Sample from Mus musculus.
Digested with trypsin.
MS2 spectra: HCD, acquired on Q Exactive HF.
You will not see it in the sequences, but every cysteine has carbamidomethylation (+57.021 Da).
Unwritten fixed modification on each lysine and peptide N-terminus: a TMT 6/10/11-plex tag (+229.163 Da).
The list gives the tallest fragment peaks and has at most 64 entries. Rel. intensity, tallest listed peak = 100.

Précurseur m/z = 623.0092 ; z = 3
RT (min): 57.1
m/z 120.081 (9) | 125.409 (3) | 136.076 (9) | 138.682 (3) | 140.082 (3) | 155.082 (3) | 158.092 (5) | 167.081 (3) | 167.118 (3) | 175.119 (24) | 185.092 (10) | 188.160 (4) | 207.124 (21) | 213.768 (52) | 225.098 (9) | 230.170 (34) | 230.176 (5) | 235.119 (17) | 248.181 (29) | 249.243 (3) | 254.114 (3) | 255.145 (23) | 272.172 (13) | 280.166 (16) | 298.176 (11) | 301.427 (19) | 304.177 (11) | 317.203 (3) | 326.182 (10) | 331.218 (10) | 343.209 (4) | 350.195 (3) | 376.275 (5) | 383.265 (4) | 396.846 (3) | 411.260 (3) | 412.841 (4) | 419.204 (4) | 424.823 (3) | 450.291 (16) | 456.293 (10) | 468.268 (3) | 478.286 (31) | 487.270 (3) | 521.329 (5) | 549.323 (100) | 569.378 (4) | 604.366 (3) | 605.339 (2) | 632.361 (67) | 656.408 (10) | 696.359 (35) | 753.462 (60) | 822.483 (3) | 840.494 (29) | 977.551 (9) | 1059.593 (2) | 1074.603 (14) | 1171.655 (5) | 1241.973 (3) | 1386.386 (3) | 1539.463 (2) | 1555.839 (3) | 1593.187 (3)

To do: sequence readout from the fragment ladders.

Precursor record: m/z 623.0092 | charge 3+ | neutral mass 1866.006 Da.

y series, reading in from the C-terminus, initial value water plus a proton (19.018):
y1 175.119: +156.101 = R
y2 272.172: +97.053 = P
y3 343.209: +71.037 = A
y4 456.293: +113.084 = L/I
y5 569.378: +113.085 = L/I
y6 656.408: +87.030 = S
y7 753.462: +97.054 = P
y8 840.494: +87.032 = S
y9 977.551: +137.057 = H
y10 1074.603: +97.052 = P
y11 1171.655: +97.052 = P
The last y ion falls 695.36 short of MH+, which corresponds to residues left unassigned

The b ladder begins at 1.007 (a proton) and is read from the N-terminus:
b1 331.218: +330.211 = T with the terminal +229.16
b2 478.286: +147.068 = F
b3 549.323: +71.037 = A
b4 696.359: +147.036 = M(+15.99)

The match is TFAM(+15.99)PPHSPSLIAPR (calculated mass 1866.002 Da). The steps do not tell L from I, so the letters chosen there are not shown by the ladders.

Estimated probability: 0.99
Identified fragments:
175.119,y1+
272.172,y2+
343.209,y3+
456.293,y4+
569.378,y5+
656.408,y6+
753.462,y7+
840.494,y8+
977.551,y9+
1074.603,y10+
1171.655,y11+
331.218,b1+
478.286,b2+
549.323,b3+
696.359,b4+
158.092,y1-NH3+
255.145,y2-NH3+
326.182,y3-NH3+
822.483,y8-H2O+
632.361,b4-CH4SO+
450.291,a2+
521.329,a3+
167.081,int. SP-H2O
185.092,int. SP
207.124,int. PH-CO
225.098,int. HS
235.119,int. PH
280.166,int. PSL-H2O
298.176,int. PSL
411.260,int. PSLI
419.204,int. PPHS
120.081,imm F
230.170,cleaved tag